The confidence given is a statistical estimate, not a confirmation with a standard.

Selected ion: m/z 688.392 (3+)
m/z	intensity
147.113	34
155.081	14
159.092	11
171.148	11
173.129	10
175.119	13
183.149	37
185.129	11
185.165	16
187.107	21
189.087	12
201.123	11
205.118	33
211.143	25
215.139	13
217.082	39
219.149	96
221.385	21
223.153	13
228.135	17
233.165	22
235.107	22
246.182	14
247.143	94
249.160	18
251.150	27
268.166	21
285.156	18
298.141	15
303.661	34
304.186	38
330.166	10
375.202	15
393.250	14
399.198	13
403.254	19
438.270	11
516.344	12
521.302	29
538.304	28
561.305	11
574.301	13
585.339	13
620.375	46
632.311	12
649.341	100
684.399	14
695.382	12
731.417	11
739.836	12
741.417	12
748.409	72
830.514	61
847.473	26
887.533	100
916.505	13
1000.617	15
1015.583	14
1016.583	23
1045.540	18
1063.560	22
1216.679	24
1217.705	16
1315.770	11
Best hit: IHVGNQVVSELGPIVQFVK
Probability correct: 0.99
Also possible: none found
Bonds covered: 11 of 18 | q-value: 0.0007 | Source protein: Metaxin-2 (MTX2, O75431) | Residues: 75-93 | Species: Homo sapiens | Specificity: one end was not made by the enzyme | Order not fixed by the main ion series: I1-H2, V3-Q6, S9-E10, P13-I14, V15-Q16
Peak identities:
147.113	34	y1
155.081	14	internal GP
159.092	11	?
171.148	11	?
173.129	10	?
175.119	13	?
183.149	37	internal PI-CO
185.129	11	?
185.165	16	?
187.107	21	internal VS
189.087	12	internal SE-CO
201.123	11	?
205.118	33	?
211.143	25	internal PI
215.139	13	?
217.082	39	internal SE
219.149	96	internal FV-CO
221.385	21	?
223.153	13	a2
228.135	17	internal QV
233.165	22	?
235.107	22	?
246.182	14	y2
247.143	94	internal FV
249.160	18	?
251.150	27	b2
268.166	21	internal LGP
285.156	18	?
298.141	15	?
303.661	34	?
304.186	38	?
330.166	10	internal SEL
375.202	15	internal VQF
393.250	14	y3
399.198	13	internal VGNQ
403.254	19	?
438.270	11	internal PIVQ
516.344	12	?
521.302	29	?
538.304	28	?
561.305	11	?
574.301	13	?
585.339	13	internal PIVQF
620.375	46	y5
632.311	12	b6-NH3
649.341	100	b6
684.399	14	?
695.382	12	?
731.417	11	?
739.836	12	?
741.417	12	?
748.409	72	b7
830.514	61	y7
847.473	26	b8
887.533	100	y8
916.505	13	b9-H2O
1000.617	15	y9
1015.583	14	?
1016.583	23	?
1045.540	18	b10-H2O
1063.560	22	b10
1216.679	24	?
1217.705	16	?
1315.770	11	y12

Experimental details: The study's record names Caenorhabditis elegans and Homo sapiens. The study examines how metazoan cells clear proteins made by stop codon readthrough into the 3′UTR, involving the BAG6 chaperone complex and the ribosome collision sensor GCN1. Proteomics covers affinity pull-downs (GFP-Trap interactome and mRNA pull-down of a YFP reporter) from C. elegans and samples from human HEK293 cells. Protease used: trypsin. Which instrument and fragmentation? Q Exactive HF and HCD.